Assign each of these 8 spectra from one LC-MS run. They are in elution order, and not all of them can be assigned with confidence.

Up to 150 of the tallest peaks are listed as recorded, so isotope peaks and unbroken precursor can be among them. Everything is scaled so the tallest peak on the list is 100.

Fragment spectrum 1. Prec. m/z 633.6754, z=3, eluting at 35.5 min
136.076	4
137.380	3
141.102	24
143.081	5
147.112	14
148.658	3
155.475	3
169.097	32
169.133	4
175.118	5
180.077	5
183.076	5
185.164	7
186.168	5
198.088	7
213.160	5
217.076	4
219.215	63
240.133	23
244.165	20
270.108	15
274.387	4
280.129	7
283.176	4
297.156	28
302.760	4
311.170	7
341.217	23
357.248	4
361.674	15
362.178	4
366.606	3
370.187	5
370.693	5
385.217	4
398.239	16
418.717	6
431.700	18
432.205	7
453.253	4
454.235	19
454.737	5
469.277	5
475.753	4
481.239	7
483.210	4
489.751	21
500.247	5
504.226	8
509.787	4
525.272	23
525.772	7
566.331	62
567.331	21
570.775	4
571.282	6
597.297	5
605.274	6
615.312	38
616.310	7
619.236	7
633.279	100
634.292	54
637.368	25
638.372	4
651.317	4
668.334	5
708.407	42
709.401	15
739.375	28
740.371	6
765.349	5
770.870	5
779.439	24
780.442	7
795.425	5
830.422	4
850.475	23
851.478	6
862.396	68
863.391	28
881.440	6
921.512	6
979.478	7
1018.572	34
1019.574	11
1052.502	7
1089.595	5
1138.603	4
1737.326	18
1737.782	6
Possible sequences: {"AAPAANGK[+58.0055]AAPAAAAAPAGPPK": 0.70, "something else": 0.30}
Matched peaks: AP-28 internal = 141.102, b2 = 143.081, y1 = 147.112, AP internal = 169.097, b3 = 240.133, y2 = 244.165, a4 = 283.176, APAG internal = 297.156, b4 = 311.170, y3 = 341.217, b8-17^2 = 361.674, b8-17^2 13C = 362.178, b8^2 = 370.187, y4 = 398.239, y5 = 469.277, b11-17^2 = 481.239, b11^2 = 489.751, y12^2 = 509.787, b12^2 = 525.272, b12^2 13C = 525.772, y6 = 566.331, y6 13C = 567.331, PAANGK[+58.0055] internal = 597.297, y7 = 637.368, y7 13C = 638.372, y8 = 708.407, b8 = 739.375, y9 = 779.439, y9 13C = 780.442, y10 = 850.475, y10 13C = 851.478, b10 = 881.440, y11 = 921.512, y12 = 1018.572, y12 13C = 1019.574, y13 = 1089.595

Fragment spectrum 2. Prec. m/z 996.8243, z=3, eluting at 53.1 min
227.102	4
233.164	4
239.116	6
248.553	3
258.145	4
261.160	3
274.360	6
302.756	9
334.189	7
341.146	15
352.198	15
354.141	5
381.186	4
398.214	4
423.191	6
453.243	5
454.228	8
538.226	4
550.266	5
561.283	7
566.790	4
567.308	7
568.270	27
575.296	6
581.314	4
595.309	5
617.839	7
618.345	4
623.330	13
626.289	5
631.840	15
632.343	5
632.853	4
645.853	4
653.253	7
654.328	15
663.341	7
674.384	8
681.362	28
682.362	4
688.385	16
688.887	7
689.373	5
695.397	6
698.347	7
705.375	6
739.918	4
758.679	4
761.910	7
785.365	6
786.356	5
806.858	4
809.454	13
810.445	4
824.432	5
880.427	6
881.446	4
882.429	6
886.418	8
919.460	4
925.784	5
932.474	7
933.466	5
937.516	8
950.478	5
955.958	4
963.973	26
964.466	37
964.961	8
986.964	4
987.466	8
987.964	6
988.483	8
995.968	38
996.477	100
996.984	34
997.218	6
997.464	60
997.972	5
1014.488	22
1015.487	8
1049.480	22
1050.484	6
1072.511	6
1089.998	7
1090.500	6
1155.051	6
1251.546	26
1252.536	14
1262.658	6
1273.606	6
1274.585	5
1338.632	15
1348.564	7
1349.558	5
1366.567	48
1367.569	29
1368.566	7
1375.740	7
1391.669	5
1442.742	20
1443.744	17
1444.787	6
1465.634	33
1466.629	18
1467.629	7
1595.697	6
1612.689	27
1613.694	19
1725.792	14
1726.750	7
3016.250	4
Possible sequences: {"LTHTDLKPENILFVDSDYTSHYNHK as its M+1 isotope": 0.99}
Modified residues: none | Elemental formula: C134H199N35O43 | Calculated mass: 2986.4461 Da | Residues the ladder does not order: L1-H3, P8-N10, S16-D17, N23-K25
Matched peaks: PE internal = 227.102, LF-28 internal = 233.164, TH internal = 239.116, LF internal = 261.160, b3-18 = 334.189, PEN internal = 341.146, b3 = 352.198, HTD internal = 354.141, y3-17 = 381.186, y3 = 398.214, b4 = 453.243, PENI internal = 454.228, b5-18 = 550.266, y4 = 561.283, b10-17^2 = 566.790, b5 = 568.270, b10^2 = 575.296, b11-17^2 = 623.330, b11^2 = 631.840, b11^2 13C = 632.343, b6-18 = 663.341, b6 = 681.362, b6 13C = 682.362, b12^2 = 688.385, b12^2 13C = 688.887, y5 = 698.347, b13^2 = 761.910, y6 = 785.365, y13^2 = 806.858, b7 = 809.454, y7 = 886.418, y8 = 1049.480, y8 13C = 1050.484, y18^2 = 1089.998, y18^2 13C = 1090.500, y10 = 1251.546, b11 = 1262.658, y11-18 = 1348.564, y11-18 13C = 1349.558, y11 = 1366.567, y11 13C = 1367.569, y11 13C2 = 1368.566, b12 = 1375.740, y12 = 1465.634, y12 13C = 1466.629, y12 13C2 = 1467.629, y13-17 = 1595.697, y13 = 1612.689, y13 13C = 1613.694, y14 = 1725.792

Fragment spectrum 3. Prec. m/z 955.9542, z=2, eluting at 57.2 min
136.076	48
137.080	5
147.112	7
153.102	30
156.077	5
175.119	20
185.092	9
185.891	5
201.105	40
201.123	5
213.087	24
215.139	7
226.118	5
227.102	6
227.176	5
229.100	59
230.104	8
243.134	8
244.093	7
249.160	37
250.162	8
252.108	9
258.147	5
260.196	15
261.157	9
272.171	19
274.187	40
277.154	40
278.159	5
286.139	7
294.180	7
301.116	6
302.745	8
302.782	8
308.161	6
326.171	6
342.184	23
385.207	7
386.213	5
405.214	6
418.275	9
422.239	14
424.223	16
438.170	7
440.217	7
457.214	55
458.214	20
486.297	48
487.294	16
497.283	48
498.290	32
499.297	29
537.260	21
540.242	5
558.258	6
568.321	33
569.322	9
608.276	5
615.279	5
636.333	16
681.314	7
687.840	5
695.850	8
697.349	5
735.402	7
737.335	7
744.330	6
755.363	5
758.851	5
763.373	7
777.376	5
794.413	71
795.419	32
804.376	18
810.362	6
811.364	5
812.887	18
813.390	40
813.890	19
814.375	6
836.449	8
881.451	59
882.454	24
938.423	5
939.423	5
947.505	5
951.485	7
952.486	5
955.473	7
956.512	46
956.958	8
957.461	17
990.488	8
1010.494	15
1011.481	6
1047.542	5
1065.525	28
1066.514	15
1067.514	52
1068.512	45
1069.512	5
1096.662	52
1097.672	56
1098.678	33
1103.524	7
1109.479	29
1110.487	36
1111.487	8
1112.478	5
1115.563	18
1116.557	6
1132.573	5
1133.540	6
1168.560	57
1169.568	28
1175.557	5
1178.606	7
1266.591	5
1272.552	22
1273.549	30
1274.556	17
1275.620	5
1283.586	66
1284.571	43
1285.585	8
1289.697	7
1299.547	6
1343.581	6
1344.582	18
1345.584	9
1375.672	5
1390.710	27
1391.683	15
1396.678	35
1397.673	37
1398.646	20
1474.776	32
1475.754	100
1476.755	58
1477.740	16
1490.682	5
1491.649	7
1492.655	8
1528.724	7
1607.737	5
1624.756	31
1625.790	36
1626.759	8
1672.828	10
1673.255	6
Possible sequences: {"DGIPMLDTGESPEAPQPR as its M+1 isotope": 0.99}
Modified residues: none | Elemental formula: C80H128N22O30S | Calculated mass: 1908.8887 Da | Residues the ladder does not order: D1-I3, P4-M5, P12-E13, P15-Q16
Matched peaks: y1 = 175.119, a3 = 258.147, y2 = 272.171, b3 = 286.139, IPM internal = 342.184, PMLD internal = 457.214, PMLD internal 13C = 458.214, y4 = 497.283, y4 13C = 498.290, PMLDT internal = 558.258, y5 = 568.321, y5 13C = 569.322, PMLDTG internal = 615.279, y14-18^2 = 755.363, y7 = 794.413, y7 13C = 795.419, y15-17^2 = 804.376, y15^2 = 812.887, y15^2 13C = 813.390, y15^2 13C2 = 813.890, y8 = 881.451, y8 13C = 882.454, y9 = 1010.494, y10 = 1067.514, y10 13C = 1068.512, y10 13C2 = 1069.512, y11 = 1168.560, y11 13C = 1169.568, y12 = 1283.586, y13 = 1396.678, y13 13C = 1397.673, b15-18 = 1492.655, y15-17 = 1607.737, y15 = 1624.756

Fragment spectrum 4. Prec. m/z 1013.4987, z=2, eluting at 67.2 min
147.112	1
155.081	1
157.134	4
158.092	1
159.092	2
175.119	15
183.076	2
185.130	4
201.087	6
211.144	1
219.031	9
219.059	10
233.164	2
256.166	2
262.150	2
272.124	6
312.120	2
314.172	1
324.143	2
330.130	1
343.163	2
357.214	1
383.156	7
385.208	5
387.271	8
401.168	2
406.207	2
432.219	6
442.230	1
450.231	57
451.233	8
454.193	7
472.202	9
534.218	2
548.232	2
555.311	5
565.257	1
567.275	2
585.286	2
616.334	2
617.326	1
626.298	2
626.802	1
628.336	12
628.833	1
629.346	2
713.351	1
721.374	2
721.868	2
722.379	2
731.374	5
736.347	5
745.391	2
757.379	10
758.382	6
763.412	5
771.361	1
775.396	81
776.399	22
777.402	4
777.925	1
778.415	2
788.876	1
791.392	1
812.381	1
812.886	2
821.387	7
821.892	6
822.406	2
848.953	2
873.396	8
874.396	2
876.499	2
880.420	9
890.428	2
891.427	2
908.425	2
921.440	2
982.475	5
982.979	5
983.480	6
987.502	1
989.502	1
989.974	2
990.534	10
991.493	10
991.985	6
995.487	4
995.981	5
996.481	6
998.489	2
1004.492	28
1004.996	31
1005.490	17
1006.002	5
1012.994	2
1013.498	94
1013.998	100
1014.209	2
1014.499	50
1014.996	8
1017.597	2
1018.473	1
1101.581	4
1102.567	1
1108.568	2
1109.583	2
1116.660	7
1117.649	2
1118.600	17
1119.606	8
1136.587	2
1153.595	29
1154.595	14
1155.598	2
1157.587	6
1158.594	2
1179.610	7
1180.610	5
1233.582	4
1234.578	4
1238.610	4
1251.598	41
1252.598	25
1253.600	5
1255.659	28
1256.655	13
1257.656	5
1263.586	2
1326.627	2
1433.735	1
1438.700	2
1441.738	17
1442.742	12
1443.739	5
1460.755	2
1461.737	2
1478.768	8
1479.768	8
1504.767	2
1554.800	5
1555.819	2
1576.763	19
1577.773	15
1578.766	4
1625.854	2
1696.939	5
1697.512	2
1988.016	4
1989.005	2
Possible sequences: no reliable match

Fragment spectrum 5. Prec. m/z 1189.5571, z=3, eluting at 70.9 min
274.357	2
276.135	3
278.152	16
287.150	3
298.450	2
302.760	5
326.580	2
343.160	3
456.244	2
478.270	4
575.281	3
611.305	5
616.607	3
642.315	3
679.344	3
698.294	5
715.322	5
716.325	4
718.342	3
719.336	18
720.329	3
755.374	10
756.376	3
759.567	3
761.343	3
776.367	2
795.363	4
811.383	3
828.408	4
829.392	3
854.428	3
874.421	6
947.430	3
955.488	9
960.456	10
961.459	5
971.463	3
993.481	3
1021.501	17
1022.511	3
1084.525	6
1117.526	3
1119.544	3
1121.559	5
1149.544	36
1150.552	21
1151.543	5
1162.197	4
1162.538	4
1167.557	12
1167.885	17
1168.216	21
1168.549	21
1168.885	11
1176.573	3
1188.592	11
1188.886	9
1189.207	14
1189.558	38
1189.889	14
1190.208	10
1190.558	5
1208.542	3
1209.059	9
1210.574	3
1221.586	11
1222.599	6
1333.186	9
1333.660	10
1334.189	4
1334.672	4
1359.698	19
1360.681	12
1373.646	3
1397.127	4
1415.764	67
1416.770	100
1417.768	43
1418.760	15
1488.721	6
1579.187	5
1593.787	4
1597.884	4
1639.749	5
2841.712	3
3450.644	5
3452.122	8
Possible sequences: {"FRC[+57.0215]PEALFQPSFLGM[+15.9949]ESC[+57.0215]GIHETVYNSIMK as its M+2 isotope": 0.90}
Modified residues: carbamidomethylation on C3, oxidation on M15 and carbamidomethylation on C18 | Elemental formula: C157H238N40O47S4 | Calculated mass: 3563.6346 Da | From protein: Actin, indirect flight muscle (Act88F, P83967) | Residues the ladder does not order: F1-A6, P10-S11, F12-L13, G14-S17, C18-I20, Y25-N26, S27-I28, M29-K30
Matched peaks: y2 = 278.152, b2-17 = 287.150, y4 = 478.270, b9^2 = 575.281, y10^2 = 611.305, y6 = 755.374, y6 13C = 756.376, b6 = 761.343, y13^2 = 776.367, y14-17^2 = 811.383, y7 = 854.428, b7 = 874.421, y8 = 955.488, b8 = 1021.501, b8 13C = 1022.511, y9 = 1084.525, a9 = 1121.559, b9 = 1149.544, b9 13C = 1150.552, p-64^3 = 1167.557, p-64^3 13C = 1167.885, p-64^3 13C2 = 1168.216, p-64^3 13C3 = 1168.549, p^3 = 1188.886, y21^2 = 1208.542, y10 = 1221.586, y10 13C = 1222.599, b11 = 1333.660, b11 13C = 1334.672, b24-17^2 = 1397.127, b27-17^2 = 1579.187, b13 = 1593.787

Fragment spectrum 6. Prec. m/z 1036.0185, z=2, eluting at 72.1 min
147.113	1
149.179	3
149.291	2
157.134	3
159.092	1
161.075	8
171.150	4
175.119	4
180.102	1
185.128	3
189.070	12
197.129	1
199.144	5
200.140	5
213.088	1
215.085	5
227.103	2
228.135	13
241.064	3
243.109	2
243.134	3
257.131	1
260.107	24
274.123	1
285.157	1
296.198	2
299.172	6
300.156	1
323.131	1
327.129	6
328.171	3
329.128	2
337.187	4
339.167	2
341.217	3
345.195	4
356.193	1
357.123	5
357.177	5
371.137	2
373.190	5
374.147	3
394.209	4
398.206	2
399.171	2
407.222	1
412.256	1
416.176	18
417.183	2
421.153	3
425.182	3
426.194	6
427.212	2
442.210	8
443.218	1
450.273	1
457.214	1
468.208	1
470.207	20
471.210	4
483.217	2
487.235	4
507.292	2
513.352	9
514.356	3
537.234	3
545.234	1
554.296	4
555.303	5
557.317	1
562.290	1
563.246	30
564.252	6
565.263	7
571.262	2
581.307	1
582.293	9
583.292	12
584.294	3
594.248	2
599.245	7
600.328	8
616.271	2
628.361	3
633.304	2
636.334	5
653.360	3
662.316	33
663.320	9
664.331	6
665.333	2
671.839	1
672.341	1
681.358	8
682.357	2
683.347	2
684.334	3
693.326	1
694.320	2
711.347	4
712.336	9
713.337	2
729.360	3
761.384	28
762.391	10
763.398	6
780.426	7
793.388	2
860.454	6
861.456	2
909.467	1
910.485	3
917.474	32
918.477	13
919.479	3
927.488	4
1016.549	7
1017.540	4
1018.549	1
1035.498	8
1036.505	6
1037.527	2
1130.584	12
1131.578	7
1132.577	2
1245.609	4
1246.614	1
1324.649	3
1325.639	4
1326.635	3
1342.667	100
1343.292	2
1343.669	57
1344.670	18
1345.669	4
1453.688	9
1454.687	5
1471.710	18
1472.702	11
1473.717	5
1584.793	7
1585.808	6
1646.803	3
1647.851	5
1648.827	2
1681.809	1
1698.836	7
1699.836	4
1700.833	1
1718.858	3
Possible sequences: {"GMALNLEPDNVGVVVFGN[-17.0265]DK": 0.65, "something else": 0.35}
Matched peaks: y1 = 147.113, AL-28 internal = 157.134, a2 = 161.075, VV-28 internal = 171.150, AL internal = 185.128, b2 = 189.070, VV internal = 199.144, LN-28 internal = 200.140, PD internal = 213.088, EP internal = 227.103, LN internal = 228.135, LE internal = 243.134, b3 = 260.107, ALN internal = 299.172, PDN internal = 327.129, NLE-18 internal = 339.167, LNL internal = 341.217, a4 = 345.195, NLE internal = 357.177, b4 = 373.190, ALNL internal = 412.256, y4 = 416.176, y4 13C = 417.183, b5-17 = 470.207, b5-17 13C = 471.210, b5 = 487.235, y5-18 = 545.234, y5 = 563.246, y5 13C = 564.252, PDNVGV internal = 582.293, b6-17 = 583.292, b6-17 13C = 584.294, y6 = 662.316, y6 13C = 663.320, y13^2 = 671.839, y13^2 13C = 672.341, b7-18 = 711.347, b7-17 = 712.336, b7-17 13C = 713.337, b7 = 729.360, y7 = 761.384, y7 13C = 762.391, y7 13C2 = 763.398, y8 = 860.454, y8 13C = 861.456, y9 = 917.474, y9 13C = 918.477, y9 13C2 = 919.479, y10 = 1016.549, y11 = 1130.584, y11 13C = 1131.578, y11 13C2 = 1132.577, y12 = 1245.609, y12 13C = 1246.614, y13-18 = 1324.649, y13-17 = 1325.639, y13-17 13C = 1326.635, y13 = 1342.667, y13 13C = 1343.669, y13 13C2 = 1344.670, y13 13C3 = 1345.669, y14-18 = 1453.688, y14-18 13C = 1454.687, y14 = 1471.710, y14 13C = 1472.702, y14 13C2 = 1473.717, y15 = 1584.793, y15 13C = 1585.808, y16-17 = 1681.809, y16 = 1698.836, y16 13C = 1699.836, y16 13C2 = 1700.833

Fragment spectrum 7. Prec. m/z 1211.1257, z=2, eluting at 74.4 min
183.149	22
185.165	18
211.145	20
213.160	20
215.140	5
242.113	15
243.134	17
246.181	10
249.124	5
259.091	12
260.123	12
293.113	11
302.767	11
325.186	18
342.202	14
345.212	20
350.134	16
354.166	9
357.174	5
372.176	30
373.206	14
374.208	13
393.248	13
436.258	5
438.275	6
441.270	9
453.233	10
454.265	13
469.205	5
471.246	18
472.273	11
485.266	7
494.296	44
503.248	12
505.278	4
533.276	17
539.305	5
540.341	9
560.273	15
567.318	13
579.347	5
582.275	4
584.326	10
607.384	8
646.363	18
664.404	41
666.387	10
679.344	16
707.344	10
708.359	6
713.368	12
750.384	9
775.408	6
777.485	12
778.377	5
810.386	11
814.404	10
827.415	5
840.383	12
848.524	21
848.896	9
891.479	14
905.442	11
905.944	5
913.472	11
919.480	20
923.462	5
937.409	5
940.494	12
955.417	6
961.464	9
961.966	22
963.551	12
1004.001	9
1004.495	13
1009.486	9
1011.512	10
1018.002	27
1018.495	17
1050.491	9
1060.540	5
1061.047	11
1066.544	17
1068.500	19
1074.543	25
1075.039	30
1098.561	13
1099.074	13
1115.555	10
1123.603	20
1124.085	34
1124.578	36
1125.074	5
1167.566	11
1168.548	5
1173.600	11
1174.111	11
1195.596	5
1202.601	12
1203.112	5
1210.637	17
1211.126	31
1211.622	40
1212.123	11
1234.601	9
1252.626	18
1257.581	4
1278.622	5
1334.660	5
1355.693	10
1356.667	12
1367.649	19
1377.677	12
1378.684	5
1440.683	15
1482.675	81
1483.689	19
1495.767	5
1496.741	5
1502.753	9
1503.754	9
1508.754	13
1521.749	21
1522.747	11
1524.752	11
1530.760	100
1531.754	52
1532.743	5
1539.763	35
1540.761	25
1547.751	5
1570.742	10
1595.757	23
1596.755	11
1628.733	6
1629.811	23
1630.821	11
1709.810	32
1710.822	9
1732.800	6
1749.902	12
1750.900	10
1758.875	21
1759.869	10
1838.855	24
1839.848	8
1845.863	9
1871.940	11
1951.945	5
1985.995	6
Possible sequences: {"GPAPLNLEVPTHEFPNEGLLVVG and a sodium ion in place of a proton (+21.982 Da), position not fixed by the fragments": 0.90}
From protein: Cytochrome b-c1 complex subunit Rieske, mitochondrial (RFeSP, Q9VQ29)
Matched peaks: PLN internal = 325.186, LEV internal = 342.202, NLE internal = 357.174, b5 = 436.258, b6-17 = 533.276, b7-17 = 646.363, y13-18^2 = 708.359, b8-17 = 775.408, b9 = 891.479, y9 = 919.480, b18^2 = 961.464, b19-17^2 = 1009.486, b19^2 = 1018.002, b19^2 13C = 1018.495, y10 = 1066.544, b20^2 = 1074.543, b20^2 13C = 1075.039, y20^2 = 1098.561, b21-17^2 = 1115.555, b21^2 = 1124.085, b21^2 13C = 1124.578, b21^2 13C2 = 1125.074, b22^2 = 1173.600, b22^2 13C = 1174.111, y11 = 1195.596, p-17^2 = 1202.601, p-17^2 13C = 1203.112, p^2 = 1211.126, p^2 13C = 1211.622, p^2 13C2 = 1212.123, b13 = 1355.693, b14 = 1502.753, b14 13C = 1503.754, y14 = 1530.760, y14 13C = 1531.754, y15 = 1629.811, y15 13C = 1630.821, y16 = 1758.875, y16 13C = 1759.869, y17 = 1871.940, y18 = 1985.995

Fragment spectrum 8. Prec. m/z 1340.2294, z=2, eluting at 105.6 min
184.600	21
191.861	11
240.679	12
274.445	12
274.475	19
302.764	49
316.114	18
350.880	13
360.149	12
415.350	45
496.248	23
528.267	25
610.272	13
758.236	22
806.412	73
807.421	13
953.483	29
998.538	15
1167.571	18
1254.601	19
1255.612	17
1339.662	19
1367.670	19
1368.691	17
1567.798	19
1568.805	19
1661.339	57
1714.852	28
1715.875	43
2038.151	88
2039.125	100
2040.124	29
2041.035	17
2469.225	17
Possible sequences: {"LVAEDIPLLFSLLSDVFPNVGYTR as its M+1 isotope": 0.90}
Modified residues: none | Elemental formula: C126H196N28O36 | Calculated mass: 2677.4367 Da | From protein: Dynein heavy chain, cytoplasmic (Dhc64C, P37276) | Residues the ladder does not order: L1-D5, I6-L9, S11-L12, D15-V16, P18-V20, G21-R24
Matched peaks: AED internal = 316.114, y4 = 496.248, b5 = 528.267, y7 = 806.412, y7 13C = 807.421, y8 = 953.483, y10 = 1167.571, y11 = 1254.601, y11 13C = 1255.612, y12 = 1367.670, y14 = 1567.798, y14 13C = 1568.805, y15 = 1714.852

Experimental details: The specimen is from Drosophila melanogaster. Sample conditions: material: flight muscle. Cleaved with trypsin. Run on Q Exactive HF, fragmented with HCD.